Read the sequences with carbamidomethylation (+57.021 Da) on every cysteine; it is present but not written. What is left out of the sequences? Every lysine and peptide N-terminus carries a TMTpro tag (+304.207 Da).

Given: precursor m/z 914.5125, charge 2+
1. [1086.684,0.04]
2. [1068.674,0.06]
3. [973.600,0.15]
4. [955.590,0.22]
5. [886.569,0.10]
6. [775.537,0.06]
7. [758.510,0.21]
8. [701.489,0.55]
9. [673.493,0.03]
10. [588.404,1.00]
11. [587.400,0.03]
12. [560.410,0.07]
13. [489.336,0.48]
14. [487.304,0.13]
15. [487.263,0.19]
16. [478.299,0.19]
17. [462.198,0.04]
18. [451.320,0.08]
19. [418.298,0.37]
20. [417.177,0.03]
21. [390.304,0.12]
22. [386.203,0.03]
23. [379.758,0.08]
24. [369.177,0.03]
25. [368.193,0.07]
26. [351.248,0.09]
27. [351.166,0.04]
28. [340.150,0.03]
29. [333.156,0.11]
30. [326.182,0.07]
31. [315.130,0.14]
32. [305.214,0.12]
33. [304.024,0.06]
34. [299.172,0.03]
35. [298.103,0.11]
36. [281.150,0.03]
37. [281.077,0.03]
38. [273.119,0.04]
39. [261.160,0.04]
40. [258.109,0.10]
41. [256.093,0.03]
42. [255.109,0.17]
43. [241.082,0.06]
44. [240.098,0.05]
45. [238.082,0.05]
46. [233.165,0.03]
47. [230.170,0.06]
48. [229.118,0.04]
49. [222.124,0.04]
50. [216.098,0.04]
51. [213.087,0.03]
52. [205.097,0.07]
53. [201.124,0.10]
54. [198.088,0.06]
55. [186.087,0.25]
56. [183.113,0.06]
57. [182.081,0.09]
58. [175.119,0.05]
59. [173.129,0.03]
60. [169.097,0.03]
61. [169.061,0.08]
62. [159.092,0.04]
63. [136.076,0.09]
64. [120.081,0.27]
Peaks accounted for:
120.08: immonium F
136.08: immonium Y
173.13: internal SL-CO
182.08: y1
183.11: internal SL-H2O
186.09: internal GQ
198.09: internal QS-H2O
201.12: internal SL
205.10: internal FG
216.10: internal QS
229.12: internal EV
233.17: internal LF-CO
240.10: internal QE-H2O
255.11: internal GQS-H2O
258.11: internal QE
261.16: internal LF
273.12: internal GQS
281.15: y2
299.17: internal IGQ
305.21: intact tag
315.13: internal GQE
333.16: internal FGQ
386.20: internal IGQS
390.30: a1
418.30: b1
462.20: internal FGQE
489.34: b2
560.41: a3
588.40: b3
673.49: a4
701.49: b4
758.51: b5
886.57: b6
955.59: b7-H2O
973.60: b7
1068.67: b8-H2O
1086.68: b8
Ranked matches:
1. IAVIGQSLFGQEVY 0.99
Calculated monoisotopic mass: 1827.0103 Da; Mass error: +0.1 ppm; Matched intensity: 75%; Order not fixed by the main ion series: F9-E12

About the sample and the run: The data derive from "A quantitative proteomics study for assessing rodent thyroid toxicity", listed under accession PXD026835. Organism: Rattus norvegicus. Male Wistar rats were fed the direct thyroid toxicant propylthiouracil or the indirect toxicant phenytoin at two doses for 2 or 4 weeks, or 4 weeks plus 2 weeks recovery, with vehicle-diet controls, to study thyroid toxicity by multi-omics. Liver and thyroid proteomes were measured in TMTpro 16-plex mixes, each combining treatment groups, controls and a pooled reference. The runs here are the two fractions of one liver TMT mix. Tissue lysed in RIPA buffer with inhibitors; SP3 digestion with trypsin; TMTpro 16-plex labelling; two fractions; nano-LC (UltiMate 3000, NanoMate ESI) on Q Exactive HF, top-15 data-dependent acquisition. The sample: strain: Wistar (RjHan:WI), male; material: liver; fraction: 1. Proteins were digested with trypsin. The mass spectrometer used was Q Exactive HF, with HCD as the fragmentation method.